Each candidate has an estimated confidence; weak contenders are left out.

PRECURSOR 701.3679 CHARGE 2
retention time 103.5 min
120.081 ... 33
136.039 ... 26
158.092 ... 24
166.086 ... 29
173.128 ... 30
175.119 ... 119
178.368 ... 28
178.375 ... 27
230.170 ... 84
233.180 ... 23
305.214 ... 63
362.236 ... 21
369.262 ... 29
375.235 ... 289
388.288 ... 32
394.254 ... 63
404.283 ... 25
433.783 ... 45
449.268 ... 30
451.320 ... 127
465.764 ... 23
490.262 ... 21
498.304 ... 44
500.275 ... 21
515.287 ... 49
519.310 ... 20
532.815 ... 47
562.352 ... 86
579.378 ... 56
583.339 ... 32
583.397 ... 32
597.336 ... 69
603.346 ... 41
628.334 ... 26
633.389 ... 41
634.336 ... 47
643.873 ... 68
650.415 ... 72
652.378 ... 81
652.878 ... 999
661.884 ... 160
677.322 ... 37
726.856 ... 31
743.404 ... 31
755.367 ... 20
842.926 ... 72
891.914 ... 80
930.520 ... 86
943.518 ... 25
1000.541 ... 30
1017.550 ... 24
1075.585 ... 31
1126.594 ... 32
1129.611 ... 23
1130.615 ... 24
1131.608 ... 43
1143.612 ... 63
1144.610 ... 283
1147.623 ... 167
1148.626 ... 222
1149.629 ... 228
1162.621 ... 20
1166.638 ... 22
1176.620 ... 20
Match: [TMTpro]-S[Phospho]VDIIDSLR - 0.55
Observed mass: 1400.721 Da
Explained peaks:
175.119  y1
375.235  y3
490.262  y4
603.346  y5
930.520  y8
465.764  y8^2
158.092  y1-NH3
652.378  p-H3PO4^2
305.214  tag ion

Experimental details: The specimen is from Mus musculus. Experimental condition: material: pancreas tissue; extract: phosphopeptide enrichment (Fe-NTA). Digestion enzyme: trypsin. Instrument and fragmentation method: Orbitrap Fusion Lumos, HCD.